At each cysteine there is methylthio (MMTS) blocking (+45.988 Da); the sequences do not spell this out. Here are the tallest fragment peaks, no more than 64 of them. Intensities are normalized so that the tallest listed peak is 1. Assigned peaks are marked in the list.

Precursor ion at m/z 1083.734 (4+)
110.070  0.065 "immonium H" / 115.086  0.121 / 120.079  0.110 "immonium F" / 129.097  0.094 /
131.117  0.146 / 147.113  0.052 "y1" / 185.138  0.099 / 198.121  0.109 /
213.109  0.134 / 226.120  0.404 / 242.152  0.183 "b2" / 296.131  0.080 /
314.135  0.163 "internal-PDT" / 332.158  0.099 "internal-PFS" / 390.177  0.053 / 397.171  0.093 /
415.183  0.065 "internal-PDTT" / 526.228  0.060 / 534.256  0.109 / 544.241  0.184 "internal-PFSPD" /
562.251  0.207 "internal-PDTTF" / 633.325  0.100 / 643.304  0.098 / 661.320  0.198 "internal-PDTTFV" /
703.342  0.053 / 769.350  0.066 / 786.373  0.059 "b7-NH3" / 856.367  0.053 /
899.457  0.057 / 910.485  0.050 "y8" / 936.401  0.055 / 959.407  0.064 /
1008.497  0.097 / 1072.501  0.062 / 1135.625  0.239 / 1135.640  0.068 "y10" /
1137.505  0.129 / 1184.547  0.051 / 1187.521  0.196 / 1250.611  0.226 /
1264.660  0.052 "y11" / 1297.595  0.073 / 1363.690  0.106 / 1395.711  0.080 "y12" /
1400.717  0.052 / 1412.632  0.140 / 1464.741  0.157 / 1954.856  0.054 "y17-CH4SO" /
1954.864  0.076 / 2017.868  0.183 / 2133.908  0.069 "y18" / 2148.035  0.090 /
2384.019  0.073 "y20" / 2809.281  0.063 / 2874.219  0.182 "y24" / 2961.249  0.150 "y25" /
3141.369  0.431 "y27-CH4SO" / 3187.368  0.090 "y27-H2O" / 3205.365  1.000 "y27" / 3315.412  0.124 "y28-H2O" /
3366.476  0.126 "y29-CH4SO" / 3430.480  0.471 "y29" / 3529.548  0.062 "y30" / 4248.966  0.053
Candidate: IQPDTTFVPQPFSPDMFHLDPDM[+15.9949]CDMEPKELFATTTK
Match confidence: very weak, 30%
Also possible: other, moderate, 70%
Precursor neutral mass: 4330.907 Da

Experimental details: The sample originates from Acipenser baerii. Recorded for this sample: material: seminal plasma; treatment: LH-RH injection. The protease here was trypsin. Mass spectrometer: Orbitrap Exploris 480.